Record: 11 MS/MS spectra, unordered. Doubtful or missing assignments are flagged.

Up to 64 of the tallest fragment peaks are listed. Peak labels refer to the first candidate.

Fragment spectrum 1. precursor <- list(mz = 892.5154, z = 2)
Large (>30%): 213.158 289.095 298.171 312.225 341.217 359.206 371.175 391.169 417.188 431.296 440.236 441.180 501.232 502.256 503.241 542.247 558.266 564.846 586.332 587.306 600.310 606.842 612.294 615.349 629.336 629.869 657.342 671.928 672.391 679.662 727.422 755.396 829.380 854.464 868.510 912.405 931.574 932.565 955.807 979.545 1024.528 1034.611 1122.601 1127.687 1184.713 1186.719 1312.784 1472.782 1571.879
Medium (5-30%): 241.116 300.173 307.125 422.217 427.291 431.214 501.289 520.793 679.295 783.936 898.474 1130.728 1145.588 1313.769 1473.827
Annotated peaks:
- 213.158: b2
- 289.095: internal-C[Carbamidomethyl]GA
- 312.225: b3
- 427.291: internal-VTLL
- 600.310: b6
- 657.342: b7
- 931.574: y9
- 1122.601: b12-H2O
- 1127.687: y11
- 1184.713: y12
- 1312.784: y14
- 1472.782: y15
- 1571.879: y16
Putative peptide: VLVC[Carbamidomethyl]GAGPVGMVTLLVAK (good, 90%)
Elemental formula: C80H142N20O21S2; Calculated mass: 1783.0100 Da; Mass error: +3.5 ppm; Explained intensity: 30%; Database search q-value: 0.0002; Measured neutral mass: 1783.016 Da

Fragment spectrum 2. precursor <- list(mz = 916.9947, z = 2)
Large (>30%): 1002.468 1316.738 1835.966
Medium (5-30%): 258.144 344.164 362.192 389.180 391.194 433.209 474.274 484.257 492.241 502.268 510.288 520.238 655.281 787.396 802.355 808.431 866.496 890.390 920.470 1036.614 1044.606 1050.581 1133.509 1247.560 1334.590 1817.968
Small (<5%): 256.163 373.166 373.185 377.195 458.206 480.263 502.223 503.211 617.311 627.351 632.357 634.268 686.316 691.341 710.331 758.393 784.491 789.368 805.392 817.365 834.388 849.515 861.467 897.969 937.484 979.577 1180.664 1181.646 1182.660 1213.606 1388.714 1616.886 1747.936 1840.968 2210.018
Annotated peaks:
- 256.163: b3
- 510.288: y4
- 866.496: y8
- 979.577: y9
- 1036.614: y10
- 1180.664: y12
Putative peptide: VGVFSYGSGLAATLYSLK (good, 90%)
Elemental formula: C86H133N19O25; Calculated mass: 1831.9720 Da; Mass error: +1.6 ppm; Explained intensity: 7%; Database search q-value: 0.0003; Measured neutral mass: 1831.975 Da

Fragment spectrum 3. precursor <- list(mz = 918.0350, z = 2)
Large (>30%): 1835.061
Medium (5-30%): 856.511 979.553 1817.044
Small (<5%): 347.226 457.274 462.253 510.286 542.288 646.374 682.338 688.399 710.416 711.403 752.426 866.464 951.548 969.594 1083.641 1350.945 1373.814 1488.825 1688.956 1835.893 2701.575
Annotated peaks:
- 347.226: y3
- 462.253: y4
- 510.286: internal-PLLAD
- 542.288: b6
- 646.374: y6
- 752.426: b8
- 856.511: y8
- 866.464: b9
- 969.594: y9
- 979.553: b10
- 1083.641: y10
- 1373.814: b14
- 1488.825: b15
- 1688.956: b17
- 1835.061: parent
Putative peptide: KEGGLGPLNIPLLADVTK (good, 90%)
Elemental formula: C83H143N21O25; Calculated mass: 1834.0564 Da; Mass error: -0.5 ppm; Explained intensity: 88%; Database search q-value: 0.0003; Measured neutral mass: 1834.055 Da

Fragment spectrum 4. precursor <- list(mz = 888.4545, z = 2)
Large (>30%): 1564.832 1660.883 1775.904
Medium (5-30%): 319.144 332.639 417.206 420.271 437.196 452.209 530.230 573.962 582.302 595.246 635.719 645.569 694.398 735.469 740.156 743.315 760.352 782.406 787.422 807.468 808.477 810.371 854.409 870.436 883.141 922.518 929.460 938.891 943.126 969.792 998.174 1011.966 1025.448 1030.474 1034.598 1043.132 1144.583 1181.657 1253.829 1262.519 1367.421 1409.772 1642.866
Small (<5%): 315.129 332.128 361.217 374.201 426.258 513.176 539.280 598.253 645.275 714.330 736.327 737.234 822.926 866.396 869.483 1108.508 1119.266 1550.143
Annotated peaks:
- 361.217: y3
- 595.246: b6
- 694.398: y6
- 782.406: y14 2+
- 807.468: y7
- 1034.598: y9
- 1181.657: y10
- 1642.866: y15-H2O
- 1660.883: y15
- 1775.904: parent
Putative peptide: DPHSSAFLNLIGYVSR (good, 90%)
Elemental formula: C80H122N22O24; Calculated mass: 1774.9002 Da; Mass error: -3.3 ppm; Explained intensity: 41%; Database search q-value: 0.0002; Measured neutral mass: 1774.894 Da

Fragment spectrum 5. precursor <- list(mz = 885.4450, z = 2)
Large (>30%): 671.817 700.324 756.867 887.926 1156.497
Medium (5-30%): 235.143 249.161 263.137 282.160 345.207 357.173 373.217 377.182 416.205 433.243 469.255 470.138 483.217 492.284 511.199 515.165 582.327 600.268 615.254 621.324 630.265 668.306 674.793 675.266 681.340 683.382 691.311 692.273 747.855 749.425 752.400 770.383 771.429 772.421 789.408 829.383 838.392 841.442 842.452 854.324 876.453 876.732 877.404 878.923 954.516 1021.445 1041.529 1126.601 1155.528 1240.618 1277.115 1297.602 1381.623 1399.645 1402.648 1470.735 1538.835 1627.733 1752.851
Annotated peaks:
- 282.160: b2-H2O
- 373.217: a3
- 469.255: y4
- 582.327: y5
- 683.382: y6
- 752.400: y7-H2O
- 841.442: y8
- 876.453: parent-H2O 2+
- 954.516: y9
- 1240.618: y12
- 1470.735: y14
Putative peptide: IWTEDGNLASTLGQHK (good, 90%)
Elemental formula: C77H120N22O26; Calculated mass: 1768.8744 Da; Mass error: +0.6 ppm; Explained intensity: 14%; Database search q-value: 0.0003; Measured neutral mass: 1768.875 Da

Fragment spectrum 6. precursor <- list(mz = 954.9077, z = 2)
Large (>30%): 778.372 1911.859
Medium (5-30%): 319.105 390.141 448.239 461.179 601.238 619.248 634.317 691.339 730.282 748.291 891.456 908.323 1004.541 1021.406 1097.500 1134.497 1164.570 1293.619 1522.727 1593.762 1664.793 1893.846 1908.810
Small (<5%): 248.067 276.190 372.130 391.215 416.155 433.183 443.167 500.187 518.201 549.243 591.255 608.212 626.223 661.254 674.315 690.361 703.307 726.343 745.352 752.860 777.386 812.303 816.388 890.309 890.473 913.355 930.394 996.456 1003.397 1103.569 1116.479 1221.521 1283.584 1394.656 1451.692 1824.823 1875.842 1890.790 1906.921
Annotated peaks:
- 549.243: y4
- 608.212: b5-H2O
- 626.223: b5
- 812.303: b6
- 913.355: b7
- 996.456: y8
- 1097.500: y9
- 1283.584: y10
- 1908.810: parent
Putative peptide: C[Carbamidomethyl]QSSYWTYGNIQDMR (good, 90%)
Elemental formula: C81H117N23O27S2; Calculated mass: 1907.7931 Da; Mass error: +4.1 ppm; Explained intensity: 8%; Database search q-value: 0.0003; Measured neutral mass: 1907.801 Da

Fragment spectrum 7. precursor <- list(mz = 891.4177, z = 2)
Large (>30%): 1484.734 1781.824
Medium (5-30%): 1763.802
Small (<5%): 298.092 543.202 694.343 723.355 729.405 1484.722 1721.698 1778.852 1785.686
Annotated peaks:
- 298.092: b2
- 694.343: y12 2+
- 729.405: y6
- 1484.734: y13
- 1781.824: parent
Putative peptide: C[Carbamidomethyl]HPPLC[Carbamidomethyl]SNSPIC[Carbamidomethyl]IAR (tentative, 60%); or something else (tentative, 40%)
Measured neutral mass: 1780.821 Da

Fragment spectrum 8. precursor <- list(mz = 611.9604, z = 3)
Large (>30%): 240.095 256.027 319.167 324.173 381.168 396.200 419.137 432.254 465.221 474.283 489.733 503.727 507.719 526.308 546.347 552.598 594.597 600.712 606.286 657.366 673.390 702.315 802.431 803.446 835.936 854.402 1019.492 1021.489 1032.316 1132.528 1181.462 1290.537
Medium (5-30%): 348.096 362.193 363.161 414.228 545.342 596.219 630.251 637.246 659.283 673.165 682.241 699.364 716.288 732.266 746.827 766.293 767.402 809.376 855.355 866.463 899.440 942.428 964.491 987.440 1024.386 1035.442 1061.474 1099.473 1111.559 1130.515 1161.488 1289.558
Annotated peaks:
- 319.167: y3
- 396.200: b3-NH3
- 432.254: y4
- 507.719: b8-H2O 2+
- 526.308: b4
- 545.342: y5
- 606.286: parent-NH3 3+
- 673.390: y6
- 702.315: y12-H2O 2+
- 802.431: y7
- 854.402: b7-H2O
- 1019.492: y9
- 1130.515: y10-H2O
- 1161.488: b9
- 1289.558: b10
- 1290.537: y11-H2O
Putative peptide: KHFIC[Carbamidomethyl]EGC[Carbamidomethyl]EQLLSGR (firm, 99%)
Elemental formula: C77H124N24O24S2; Calculated mass: 1832.8662 Da; Mass error: -3.7 ppm; Explained intensity: 33%; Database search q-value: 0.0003; Measured neutral mass: 1832.859 Da

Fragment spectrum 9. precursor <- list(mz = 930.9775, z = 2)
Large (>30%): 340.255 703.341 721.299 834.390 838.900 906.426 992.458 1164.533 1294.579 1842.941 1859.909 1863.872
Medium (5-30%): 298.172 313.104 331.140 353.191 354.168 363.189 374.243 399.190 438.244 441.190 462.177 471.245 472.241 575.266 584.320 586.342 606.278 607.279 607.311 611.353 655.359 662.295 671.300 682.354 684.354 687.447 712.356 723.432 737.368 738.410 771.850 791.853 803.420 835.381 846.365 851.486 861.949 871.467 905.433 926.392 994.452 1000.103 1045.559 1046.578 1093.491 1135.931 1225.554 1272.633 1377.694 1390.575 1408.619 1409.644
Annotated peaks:
- 340.255: b3
- 363.189: y3
- 471.245: internal-LLDE
- 606.278: y5
- 721.299: y6
- 834.390: y7
- 851.486: b8-H2O
- 905.433: y8
- 992.458: y9
- 1093.491: y10
- 1164.533: y11
- 1390.575: y13-H2O
- 1408.619: y13
Putative peptide: ILLLDEATSALDNESEK (firm, 99%)
Elemental formula: C79H133N19O32; Calculated mass: 1859.9364 Da; Mass error: +2.2 ppm; Explained intensity: 25%; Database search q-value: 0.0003; Measured neutral mass: 1859.940 Da

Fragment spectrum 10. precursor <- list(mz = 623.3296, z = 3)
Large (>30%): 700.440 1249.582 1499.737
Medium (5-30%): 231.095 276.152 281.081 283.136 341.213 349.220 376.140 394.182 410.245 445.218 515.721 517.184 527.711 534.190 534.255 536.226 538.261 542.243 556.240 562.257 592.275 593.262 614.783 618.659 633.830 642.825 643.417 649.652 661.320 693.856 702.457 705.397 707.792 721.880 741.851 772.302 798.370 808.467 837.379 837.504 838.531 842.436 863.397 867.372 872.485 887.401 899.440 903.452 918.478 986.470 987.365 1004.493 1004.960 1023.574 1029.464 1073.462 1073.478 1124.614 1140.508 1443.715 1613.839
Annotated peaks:
- 633.830: y12-H2O 2+
- 642.825: y12 2+
- 643.417: y6
- 700.440: y7
- 741.851: y15-NH3 2+
- 837.504: y8
- 842.436: y17 2+
- 1023.574: y10
- 1124.614: y11
- 1499.737: y15
Putative peptide: ALALGGTC[Carbamidomethyl]TGEHGIGLGKR (good, 90%)
Elemental formula: C78H134N26O25S; Calculated mass: 1866.9734 Da; Mass error: -3.4 ppm; Explained intensity: 32%; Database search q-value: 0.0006; Measured neutral mass: 1866.967 Da

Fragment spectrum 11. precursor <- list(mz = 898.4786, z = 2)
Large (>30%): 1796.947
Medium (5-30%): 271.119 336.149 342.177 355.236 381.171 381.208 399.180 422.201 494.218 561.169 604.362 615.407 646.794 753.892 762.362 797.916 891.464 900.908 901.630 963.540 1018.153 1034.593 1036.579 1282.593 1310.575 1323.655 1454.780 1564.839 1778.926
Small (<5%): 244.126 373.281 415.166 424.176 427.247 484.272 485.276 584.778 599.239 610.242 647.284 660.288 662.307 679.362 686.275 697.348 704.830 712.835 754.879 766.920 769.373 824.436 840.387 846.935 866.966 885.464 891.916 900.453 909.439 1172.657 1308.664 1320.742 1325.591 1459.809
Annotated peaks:
- 342.177: b3
- 373.281: y3
- 422.201: b4-NH3
- 615.407: y5
- 646.794: b11-H2O 2+
- 647.284: b11-NH3 2+
- 679.362: y11 2+
- 762.362: b6
- 963.540: y8
- 1034.593: y9
- 1282.593: a11
- 1310.575: b11
- 1454.780: y12
- 1564.839: y13-H2O
Putative peptide: NVQPWHAGQYEILLK (firm, 99%)
Elemental formula: C84H126N22O22; Calculated mass: 1794.9417 Da; Mass error: +0.5 ppm; Explained intensity: 25%; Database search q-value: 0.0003; Measured neutral mass: 1794.943 Da

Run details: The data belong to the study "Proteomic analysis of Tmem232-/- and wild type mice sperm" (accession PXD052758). Organism: Mus musculus. The digesting enzyme was trypsin. The data come from timsTOF Pro. Fragment peaks have been charge-reduced to 1+ wherever their charge could be determined.